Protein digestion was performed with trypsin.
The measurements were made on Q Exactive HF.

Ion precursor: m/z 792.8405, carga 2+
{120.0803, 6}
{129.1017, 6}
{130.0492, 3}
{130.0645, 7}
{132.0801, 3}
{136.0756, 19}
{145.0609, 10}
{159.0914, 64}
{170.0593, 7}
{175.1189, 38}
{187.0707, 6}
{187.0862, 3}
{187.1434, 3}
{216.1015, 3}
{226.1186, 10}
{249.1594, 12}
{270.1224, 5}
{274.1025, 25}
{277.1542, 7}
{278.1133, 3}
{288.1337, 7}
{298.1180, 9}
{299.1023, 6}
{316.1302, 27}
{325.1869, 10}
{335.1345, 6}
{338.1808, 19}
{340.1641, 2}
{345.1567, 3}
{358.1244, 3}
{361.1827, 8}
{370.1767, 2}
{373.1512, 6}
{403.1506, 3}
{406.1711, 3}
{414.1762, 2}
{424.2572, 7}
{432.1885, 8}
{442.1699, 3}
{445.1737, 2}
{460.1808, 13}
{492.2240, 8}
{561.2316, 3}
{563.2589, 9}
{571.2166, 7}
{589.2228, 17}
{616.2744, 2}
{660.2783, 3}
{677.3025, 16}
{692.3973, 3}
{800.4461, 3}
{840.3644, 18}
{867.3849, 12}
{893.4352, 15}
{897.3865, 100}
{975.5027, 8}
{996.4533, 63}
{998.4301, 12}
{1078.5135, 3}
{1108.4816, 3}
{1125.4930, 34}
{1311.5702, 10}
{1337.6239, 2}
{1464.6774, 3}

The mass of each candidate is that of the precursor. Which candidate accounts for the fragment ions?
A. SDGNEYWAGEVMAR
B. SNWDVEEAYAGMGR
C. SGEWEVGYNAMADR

Choice C (SGEWEVGYNAMADR). Matched fragment ions of the b and y series: 1 for A, 2 for B and 14 for C.

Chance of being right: 99%
Peak identities: y1 = 175.1189 | y3 = 361.1827 | y4 = 492.2240 | y5 = 563.2589 | y6 = 677.3025 | y7 = 840.3644 | y8 = 897.3865 | y9 = 996.4533 | y10 = 1125.4930 | y11 = 1311.5702 | b2 = 145.0609 | b3 = 274.1025 | b4 = 460.1808 | b5 = 589.2228 | y6-NH3 = 660.2783 | b4-H2O = 442.1699 | b5-H2O = 571.2166 | a4 = 432.1885 | a5 = 561.2316 | int. GE = 187.0707 | int. YN = 278.1133 | int. EW-CO = 288.1337 | int. EW-H2O = 298.1180 | int. EW = 316.1302 | int. GYN = 335.1345 | int. GEW = 373.1512 | int. GYNA = 406.1711 | int. EWE = 445.1737 | immonium Y = 136.0756 | immonium W = 159.0914